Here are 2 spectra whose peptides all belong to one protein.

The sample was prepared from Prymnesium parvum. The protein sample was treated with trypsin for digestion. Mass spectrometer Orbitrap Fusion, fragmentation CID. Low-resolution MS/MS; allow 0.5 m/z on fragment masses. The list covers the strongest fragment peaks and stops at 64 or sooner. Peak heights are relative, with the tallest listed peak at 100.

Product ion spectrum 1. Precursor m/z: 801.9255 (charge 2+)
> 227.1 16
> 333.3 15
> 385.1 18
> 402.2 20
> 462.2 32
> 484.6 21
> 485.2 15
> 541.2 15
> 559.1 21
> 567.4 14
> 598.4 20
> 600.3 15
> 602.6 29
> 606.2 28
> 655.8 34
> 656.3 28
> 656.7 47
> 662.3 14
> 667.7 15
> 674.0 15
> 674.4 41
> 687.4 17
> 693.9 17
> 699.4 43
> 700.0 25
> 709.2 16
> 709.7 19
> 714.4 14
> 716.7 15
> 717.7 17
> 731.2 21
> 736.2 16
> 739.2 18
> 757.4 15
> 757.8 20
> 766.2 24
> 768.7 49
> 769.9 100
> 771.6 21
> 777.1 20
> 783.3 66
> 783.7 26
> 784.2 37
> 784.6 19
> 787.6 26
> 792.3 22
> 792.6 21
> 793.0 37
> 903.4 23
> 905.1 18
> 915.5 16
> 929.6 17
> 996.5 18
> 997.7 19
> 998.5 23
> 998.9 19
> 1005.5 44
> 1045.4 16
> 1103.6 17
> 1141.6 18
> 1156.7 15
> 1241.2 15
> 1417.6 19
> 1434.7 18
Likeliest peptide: KGSVILAM[Oxidation]LPDTGER
Confidence: confident
Lower-ranked matches: none found
Explained peaks:
ion	m/z
y9	1005.5
y6	674.4
prec-H2O++	793.0
y4	462.2
y6-H2O	656.3
y7	787.6
b6	598.4
y13++	709.7
y13	1417.6
b11	1141.6
b9	929.6
b5	485.2

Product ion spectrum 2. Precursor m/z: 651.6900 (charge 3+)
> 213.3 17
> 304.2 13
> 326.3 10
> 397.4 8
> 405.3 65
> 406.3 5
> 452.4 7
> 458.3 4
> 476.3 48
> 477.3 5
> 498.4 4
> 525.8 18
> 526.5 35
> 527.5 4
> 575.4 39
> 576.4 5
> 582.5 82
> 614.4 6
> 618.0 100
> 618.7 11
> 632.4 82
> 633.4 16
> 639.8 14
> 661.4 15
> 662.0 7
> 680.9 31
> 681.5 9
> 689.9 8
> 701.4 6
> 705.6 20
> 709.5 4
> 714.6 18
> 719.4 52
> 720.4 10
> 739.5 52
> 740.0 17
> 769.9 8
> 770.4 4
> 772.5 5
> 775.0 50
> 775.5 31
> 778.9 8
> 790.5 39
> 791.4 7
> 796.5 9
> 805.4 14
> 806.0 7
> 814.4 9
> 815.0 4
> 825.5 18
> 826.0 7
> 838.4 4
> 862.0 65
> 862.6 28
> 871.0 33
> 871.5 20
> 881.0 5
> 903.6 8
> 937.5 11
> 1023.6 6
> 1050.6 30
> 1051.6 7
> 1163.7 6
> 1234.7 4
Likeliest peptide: IVLAEPADAGLLASGVATER
Confidence: confident
Lower-ranked matches: none found
Explained peaks:
ion	m/z
b13++	618.0
y6	632.4
b12++	582.5
y3	405.3
b16++	739.5
y7	719.4
b17++	775.0
y4	476.3
y5	575.4
y8	790.5
y18++	871.0
b15-H2O++	680.9
b11	1050.6
b9-H2O	862.6
y15-H2O++	705.6
y15++	714.6
b18++	825.5
b11++	525.8
b2	213.3
y6 iso1	633.4
b14++	661.4
y17-H2O++	805.4
y2	304.2
b10	937.5
b3	326.3
y7 iso1	720.4
y17++	814.4
y9	903.6
y16-H2O++	769.9
b15++	689.9
b4	397.4
y16++	778.9
b11 iso1	1051.6
y9++	452.4
y7-H2O	701.4
b12	1163.7
y6-H2O	614.4
y8-H2O	772.5
y4 iso1	477.3
y5 iso1	576.4
y3 iso1	406.3
b19-H2O++	881.0
y4-H2O	458.3
b13	1234.7
a5	498.4

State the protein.
Tryptophan synthase beta chain-like PALP domain-containing protein (AB1Y20_009742, A0AB34K5D7).

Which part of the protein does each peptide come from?
IVLAEPADAGLLASGVATER (233-252), KGSVILAMLPDTGER (336-350).

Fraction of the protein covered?
35 of 390 residues, which is 9%.